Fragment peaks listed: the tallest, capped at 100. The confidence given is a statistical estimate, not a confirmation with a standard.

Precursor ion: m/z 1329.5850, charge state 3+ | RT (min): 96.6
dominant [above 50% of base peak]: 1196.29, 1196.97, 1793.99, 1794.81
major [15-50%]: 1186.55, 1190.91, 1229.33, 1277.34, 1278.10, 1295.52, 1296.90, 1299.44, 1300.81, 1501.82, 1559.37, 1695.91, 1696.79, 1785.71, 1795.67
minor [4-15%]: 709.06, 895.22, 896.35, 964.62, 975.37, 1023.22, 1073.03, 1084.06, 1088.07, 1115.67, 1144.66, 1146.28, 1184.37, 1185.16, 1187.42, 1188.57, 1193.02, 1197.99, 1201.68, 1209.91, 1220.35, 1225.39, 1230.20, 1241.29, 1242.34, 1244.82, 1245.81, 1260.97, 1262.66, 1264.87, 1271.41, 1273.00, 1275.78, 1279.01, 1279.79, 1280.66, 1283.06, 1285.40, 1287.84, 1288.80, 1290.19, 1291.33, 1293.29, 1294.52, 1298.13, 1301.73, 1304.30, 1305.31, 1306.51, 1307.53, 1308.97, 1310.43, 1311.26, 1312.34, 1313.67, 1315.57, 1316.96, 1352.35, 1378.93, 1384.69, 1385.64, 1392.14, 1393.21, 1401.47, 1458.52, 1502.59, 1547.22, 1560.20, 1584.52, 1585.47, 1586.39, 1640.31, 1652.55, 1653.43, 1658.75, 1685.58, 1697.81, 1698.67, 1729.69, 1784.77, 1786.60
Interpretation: ATEVPVSWDSFNNGDC[+57.0215]FILDLGNNIYQWC[+57.0215]GSGSNK + a sodium ion in place of a proton (+21.982 Da) (site open) (weak, 40%)
Assignments: 1793.99 (y31^2), 1695.91 (y29^2), 1501.82 (y26^2), 1186.55 (y10), 1299.44 (y11), 1559.37 (y27^2), 1652.55 (y28^2), 1287.84 (b23^2), 1384.69 (y24^2), 1584.52 (y14), 895.22 (y8), 1187.42 (y10 M+1), 1242.34 (y21^2), 1585.47 (y14 M+1), 1401.47 (b25^2), 1315.57 (b12-H2O), 896.35 (y8 M+1)

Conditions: The proteins were cleaved with trypsin. The fragmentation method was CID. Fragments were measured at unit resolution, so match them within 0.5 m/z.